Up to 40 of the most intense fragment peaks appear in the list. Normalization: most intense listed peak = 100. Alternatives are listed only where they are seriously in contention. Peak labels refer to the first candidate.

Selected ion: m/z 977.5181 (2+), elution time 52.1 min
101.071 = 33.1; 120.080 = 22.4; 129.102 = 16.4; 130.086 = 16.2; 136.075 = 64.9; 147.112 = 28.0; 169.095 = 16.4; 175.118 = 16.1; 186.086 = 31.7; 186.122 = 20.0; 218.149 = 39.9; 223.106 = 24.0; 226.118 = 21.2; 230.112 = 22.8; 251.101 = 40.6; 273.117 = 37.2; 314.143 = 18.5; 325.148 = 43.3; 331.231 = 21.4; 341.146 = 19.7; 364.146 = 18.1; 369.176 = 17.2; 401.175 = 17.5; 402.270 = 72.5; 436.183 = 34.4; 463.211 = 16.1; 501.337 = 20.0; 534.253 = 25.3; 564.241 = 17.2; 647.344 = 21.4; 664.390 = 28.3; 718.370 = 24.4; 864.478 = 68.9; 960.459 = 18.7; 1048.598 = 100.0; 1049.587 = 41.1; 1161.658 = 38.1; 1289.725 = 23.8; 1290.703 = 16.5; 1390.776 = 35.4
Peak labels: y1 +K at 147.112 | y2 +A at 218.149 | y3 +L at 331.231 | y4 +A at 402.270 | y5 +V at 501.337 | y6 +Y at 664.390 | y8 +AE at 864.478 | y10 +AI at 1048.598 | y12 +QL at 1289.725 | y13 +T at 1390.776 | b2 +YS at 251.101 | b4 +GQ at 436.183 | b5 +Q at 564.241 | y1-H2O at 129.102 | y1-NH3 at 130.086 | a2 at 223.106 | int. GQ at 186.086 | int. QT at 230.112 | int. SGQ at 273.117 | int. GQQ at 314.143 | int. AEY at 364.146 | int. SGQQ at 401.175 | imm Q at 101.071 | imm Y at 136.075
Best hit: YSGQQTQLAIAEYVALAK
Match confidence: almost certain, 99%
Could also be: nothing close
PTMs: none
Formula: C88H140N22O28
Error: +0.5 ppm
Explained intensity: 69%
Cleavages seen: 12 of 17
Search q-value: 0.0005
Precursor neutral mass: 1953.022 Da

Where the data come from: Protein cleavage by trypsin. What were the spectra measured on? Q Exactive HF-X.